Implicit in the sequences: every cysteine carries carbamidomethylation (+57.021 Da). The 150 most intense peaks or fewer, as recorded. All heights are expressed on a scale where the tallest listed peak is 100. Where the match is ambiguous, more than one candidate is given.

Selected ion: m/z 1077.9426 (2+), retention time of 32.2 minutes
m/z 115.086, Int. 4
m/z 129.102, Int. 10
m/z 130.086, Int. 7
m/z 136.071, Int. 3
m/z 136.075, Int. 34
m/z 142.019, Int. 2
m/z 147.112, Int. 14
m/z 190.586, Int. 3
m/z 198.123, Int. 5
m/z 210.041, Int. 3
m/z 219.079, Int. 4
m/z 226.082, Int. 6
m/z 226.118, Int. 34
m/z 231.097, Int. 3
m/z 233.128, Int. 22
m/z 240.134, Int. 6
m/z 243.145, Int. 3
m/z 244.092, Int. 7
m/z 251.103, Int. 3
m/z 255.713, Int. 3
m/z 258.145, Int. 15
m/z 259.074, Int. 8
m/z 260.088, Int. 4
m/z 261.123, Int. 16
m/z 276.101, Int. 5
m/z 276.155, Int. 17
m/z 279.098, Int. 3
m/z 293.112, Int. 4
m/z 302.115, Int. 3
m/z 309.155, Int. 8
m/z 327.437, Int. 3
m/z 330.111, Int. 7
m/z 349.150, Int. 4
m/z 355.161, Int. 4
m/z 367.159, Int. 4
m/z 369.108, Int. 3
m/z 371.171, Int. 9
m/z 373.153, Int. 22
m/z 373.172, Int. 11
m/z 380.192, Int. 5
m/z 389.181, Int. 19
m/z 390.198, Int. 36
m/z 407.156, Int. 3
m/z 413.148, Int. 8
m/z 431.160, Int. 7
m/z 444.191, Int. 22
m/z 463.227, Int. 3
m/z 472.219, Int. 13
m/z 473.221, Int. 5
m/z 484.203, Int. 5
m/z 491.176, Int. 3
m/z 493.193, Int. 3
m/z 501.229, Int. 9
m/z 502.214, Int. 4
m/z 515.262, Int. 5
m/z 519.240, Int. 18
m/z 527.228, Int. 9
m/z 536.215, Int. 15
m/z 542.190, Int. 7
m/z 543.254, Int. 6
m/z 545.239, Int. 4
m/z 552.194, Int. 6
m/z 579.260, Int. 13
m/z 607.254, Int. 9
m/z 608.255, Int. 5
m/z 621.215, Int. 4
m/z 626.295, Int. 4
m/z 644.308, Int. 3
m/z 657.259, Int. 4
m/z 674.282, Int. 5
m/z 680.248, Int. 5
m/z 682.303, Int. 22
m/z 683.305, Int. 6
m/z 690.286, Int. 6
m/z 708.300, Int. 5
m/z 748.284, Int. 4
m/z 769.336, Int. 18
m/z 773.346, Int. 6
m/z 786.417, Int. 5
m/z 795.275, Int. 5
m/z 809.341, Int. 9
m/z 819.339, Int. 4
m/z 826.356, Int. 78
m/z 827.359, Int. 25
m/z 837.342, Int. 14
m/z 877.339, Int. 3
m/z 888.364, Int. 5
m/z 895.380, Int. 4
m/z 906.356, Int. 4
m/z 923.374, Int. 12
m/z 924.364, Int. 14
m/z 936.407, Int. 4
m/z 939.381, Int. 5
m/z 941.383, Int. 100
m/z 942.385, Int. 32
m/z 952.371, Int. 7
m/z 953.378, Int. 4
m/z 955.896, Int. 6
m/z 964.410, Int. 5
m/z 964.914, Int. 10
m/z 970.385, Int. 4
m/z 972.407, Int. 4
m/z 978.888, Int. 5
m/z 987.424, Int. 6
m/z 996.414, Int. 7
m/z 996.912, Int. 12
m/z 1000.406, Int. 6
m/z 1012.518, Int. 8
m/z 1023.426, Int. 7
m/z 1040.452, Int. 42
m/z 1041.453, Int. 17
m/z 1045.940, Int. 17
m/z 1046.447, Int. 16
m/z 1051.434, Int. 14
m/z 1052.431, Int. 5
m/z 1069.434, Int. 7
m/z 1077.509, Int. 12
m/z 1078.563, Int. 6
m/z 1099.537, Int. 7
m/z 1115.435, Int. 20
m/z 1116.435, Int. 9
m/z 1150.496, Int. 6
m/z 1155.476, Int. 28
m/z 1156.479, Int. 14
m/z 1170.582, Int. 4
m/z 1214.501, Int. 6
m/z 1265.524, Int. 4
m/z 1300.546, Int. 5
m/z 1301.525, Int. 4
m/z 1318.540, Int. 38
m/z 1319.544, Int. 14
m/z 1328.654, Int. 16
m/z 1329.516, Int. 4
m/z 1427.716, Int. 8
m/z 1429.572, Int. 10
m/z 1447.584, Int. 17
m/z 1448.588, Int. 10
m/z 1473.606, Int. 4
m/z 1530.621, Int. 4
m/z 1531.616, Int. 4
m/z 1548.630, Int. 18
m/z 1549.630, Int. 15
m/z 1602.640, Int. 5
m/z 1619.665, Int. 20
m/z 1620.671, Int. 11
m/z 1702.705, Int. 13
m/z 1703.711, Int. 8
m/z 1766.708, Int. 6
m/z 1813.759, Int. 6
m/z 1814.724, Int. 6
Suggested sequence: YPQM[Oxidation]ATEYDVN[Deamidated]GSYENEK
ID confidence: 0.99
Modifications: oxidation on M4 and deamidation on N11; Calculated monoisotopic mass: 2153.8735 Da; Mass error: -1.3 ppm; Matched intensity: 80%; Cleavages seen: 17 of 17; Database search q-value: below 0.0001; Residues whose order the peaks leave open: none
Fragment matches: 129.102 [y1-H2O]; 130.086 [y1-NH3]; 136.075 [immonium Y]; 147.112 [y1]; 198.123 [internal PQ-CO]; 219.079 [internal M[Oxidation]A]; 226.082 [internal EN-H2O]; 226.118 [internal PQ]; 231.097 [internal TE]; 233.128 [a2]; 244.092 [internal EN]; 251.103 [internal SY]; 258.145 [y2-H2O]; 260.088 [internal N[Deamidated]GS]; 261.123 [b2]; 276.101 [internal QM[Oxidation]]; 276.155 [y2]; 279.098 [internal YD]; 293.112 [internal EY]; 371.171 [b3-H2O]; 373.153 [internal PQM[Oxidation]]; 373.172 [y3-NH3]; 389.181 [b3]; 390.198 [y3]; 407.156 [internal YEN]; 444.191 [internal PQM[Oxidation]A]; 472.219 [b4-CH4SO]; 473.221 [b4-CH4SO isotope]; 493.193 [internal YDVN[Deamidated]]; 501.229 [y4-H2O]; 502.214 [y4-NH3]; 519.240 [y4]; 536.215 [b4]; 543.254 [b5-CH4SO]; 545.239 [internal PQM[Oxidation]AT]; 579.260 [a5]; 607.254 [b5]; 608.255 [b5 isotope]; 674.282 [internal PQM[Oxidation]ATE]; 682.303 [y5]; 683.305 [y5 isotope]; 690.286 [b6-H2O]; 708.300 [b6]; 769.336 [y6]; 773.346 [b7-CH4SO]; 819.339 [b7-H2O]; 826.356 [y7]; 827.359 [y7 isotope]; 837.342 [b7]; 923.374 [y8-H2O]; 924.364 [y8-NH3]; 936.407 [b8-CH4SO]; 941.383 [y8]; 942.385 [y8 isotope]; 964.410 [y17-CH4SO^2+]; 964.914 [y17-CH4SO^2+ isotope]; 972.407 [a8]; 996.414 [y17^2+]; 996.912 [y17^2+ isotope]; 1000.406 [b8]; 1023.426 [y9-NH3]; 1040.452 [y9]; 1041.453 [y9 isotope]; 1045.940 [prec-CH4SO^2+]; 1046.447 [prec-CH4SO^2+ isotope]; 1051.434 [b9-CH4SO]; 1052.431 [b9-CH4SO isotope]; 1069.434 [prec-NH3^2+]; 1115.435 [b9]; 1116.435 [b9 isotope]; 1150.496 [b10-CH4SO]; 1155.476 [y10]; 1156.479 [y10 isotope]; 1214.501 [b10]; 1265.524 [b11-CH4SO]; 1301.525 [y11-NH3]; 1318.540 [y11]; 1319.544 [y11 isotope]; 1329.516 [b11]; 1429.572 [y12-H2O]; 1447.584 [y12]; 1448.588 [y12 isotope]; 1530.621 [y13-H2O]; 1531.616 [y13-H2O isotope]; 1548.630 [y13]; 1549.630 [y13 isotope]; 1602.640 [y14-NH3]; 1619.665 [y14]; 1620.671 [y14 isotope]; 1702.705 [y15-CH4SO]; 1703.711 [y15-CH4SO isotope]; 1766.708 [y15]

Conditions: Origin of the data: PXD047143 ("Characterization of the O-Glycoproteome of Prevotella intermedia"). Species of origin: Prevotella intermedia ATCC 25611 = DSM 20706. Conditions of this sample: strain: ATCC 25611. Proteins were digested with trypsin. Measured on Orbitrap Fusion Lumos.